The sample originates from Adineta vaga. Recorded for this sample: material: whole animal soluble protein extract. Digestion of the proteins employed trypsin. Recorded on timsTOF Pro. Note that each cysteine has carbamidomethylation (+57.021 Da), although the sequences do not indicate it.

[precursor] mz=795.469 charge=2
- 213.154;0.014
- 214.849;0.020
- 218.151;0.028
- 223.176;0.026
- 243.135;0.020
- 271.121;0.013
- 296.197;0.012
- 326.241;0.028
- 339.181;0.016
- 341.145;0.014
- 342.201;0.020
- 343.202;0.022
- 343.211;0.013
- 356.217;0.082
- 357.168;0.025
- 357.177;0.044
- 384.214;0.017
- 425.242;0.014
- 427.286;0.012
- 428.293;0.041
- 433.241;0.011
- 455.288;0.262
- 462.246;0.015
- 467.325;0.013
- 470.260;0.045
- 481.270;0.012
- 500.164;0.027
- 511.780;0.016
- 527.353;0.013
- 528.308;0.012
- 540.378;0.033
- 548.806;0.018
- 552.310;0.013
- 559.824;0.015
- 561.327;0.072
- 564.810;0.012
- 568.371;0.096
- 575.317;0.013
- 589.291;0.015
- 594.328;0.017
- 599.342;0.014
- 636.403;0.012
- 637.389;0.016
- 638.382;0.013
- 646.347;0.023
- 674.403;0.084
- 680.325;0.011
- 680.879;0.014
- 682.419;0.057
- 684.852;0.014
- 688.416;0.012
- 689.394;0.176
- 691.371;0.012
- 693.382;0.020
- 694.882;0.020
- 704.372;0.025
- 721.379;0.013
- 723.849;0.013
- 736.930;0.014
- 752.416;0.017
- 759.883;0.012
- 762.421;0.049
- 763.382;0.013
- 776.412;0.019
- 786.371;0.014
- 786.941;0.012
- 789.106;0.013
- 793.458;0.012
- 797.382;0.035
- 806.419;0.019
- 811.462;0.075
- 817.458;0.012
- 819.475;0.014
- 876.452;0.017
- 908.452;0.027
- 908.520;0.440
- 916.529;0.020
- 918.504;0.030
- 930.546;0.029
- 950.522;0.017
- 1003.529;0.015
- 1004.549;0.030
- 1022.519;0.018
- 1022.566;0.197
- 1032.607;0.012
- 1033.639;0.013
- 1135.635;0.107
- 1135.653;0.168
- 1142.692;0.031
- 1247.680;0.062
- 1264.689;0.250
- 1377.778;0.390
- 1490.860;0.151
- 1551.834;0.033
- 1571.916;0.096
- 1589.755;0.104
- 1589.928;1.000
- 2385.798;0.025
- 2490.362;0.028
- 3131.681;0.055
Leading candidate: VIIELNPHLLTEAK
Probability: 99%
Molecular formula: C73H124N18O21
Calculated monoisotopic mass: 1588.9188 Da
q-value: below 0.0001
Peak identities: 218.15 y2 | 561.33 y5 | 674.40 y6 | 811.46 y7 | 908.52 y8 | 1022.57 y9 | 511.78 y9^2+ | 1135.65 y10 | 1264.69 y11 | 1377.78 y12 | 689.39 y12^2+ | 1490.86 y13 | 326.24 b3 | 455.29 b4 | 568.37 b5 | 682.42 b6 | 916.53 b8 | 1142.69 b10 | 793.46 y7-H2O | 1004.55 y9-H2O | 559.82 y10-NH3^2+ | 1247.68 y11-NH3 | 680.88 y12-NH3^2+ | 736.93 y13-H2O^2+ | 540.38 a5 | 786.94 parent-NH3^2+ | 1589.93 parent | 243.14 internal IE | 356.22 internal IIE | 357.18 internal ELN | 462.25 internal LNPH | 470.26 internal IELN